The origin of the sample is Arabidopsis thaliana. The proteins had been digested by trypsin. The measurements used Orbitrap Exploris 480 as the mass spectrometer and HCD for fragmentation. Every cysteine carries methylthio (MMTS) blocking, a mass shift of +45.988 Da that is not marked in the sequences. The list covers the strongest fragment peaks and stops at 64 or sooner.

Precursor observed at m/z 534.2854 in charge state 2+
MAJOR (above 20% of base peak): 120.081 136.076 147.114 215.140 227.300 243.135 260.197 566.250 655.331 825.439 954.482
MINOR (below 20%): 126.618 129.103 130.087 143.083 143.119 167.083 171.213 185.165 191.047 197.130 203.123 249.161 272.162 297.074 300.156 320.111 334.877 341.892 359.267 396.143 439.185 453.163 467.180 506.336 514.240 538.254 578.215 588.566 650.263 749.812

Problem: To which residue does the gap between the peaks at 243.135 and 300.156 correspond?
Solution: The match is glycine (G): gap 57.021, residue mass 57.021.

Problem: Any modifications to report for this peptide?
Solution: Negative.

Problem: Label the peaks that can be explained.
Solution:
mz,ion
147.114,y(1) +K
260.197,y(2) +L
359.267,y(3) +V
506.336,y(4) +F
655.331,y(5) +C
825.439,y(7) +GL
954.482,y(8) +E
243.135,b(2) +LE
300.156,b(3) +G
129.103,y(1)-H2O
130.087,y(1)-NH3
215.140,a(2)
272.162,a(3)
297.074,CF internal
320.111,GLC internal
396.143,CFV internal
467.180,GLCF internal
120.081,imm. F

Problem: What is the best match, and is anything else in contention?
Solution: LEGLCFVLK
Certainty: 0.99
Other possibilities: n/a

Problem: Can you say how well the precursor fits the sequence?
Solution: The calculated m/z comes out at 534.2850, for an error of +0.7 ppm.

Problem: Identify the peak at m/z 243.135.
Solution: That's b(2) at m/z 243.135, in other words the first 2 residues (LE), charge 1+.

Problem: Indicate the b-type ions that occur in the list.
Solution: b2 and b3.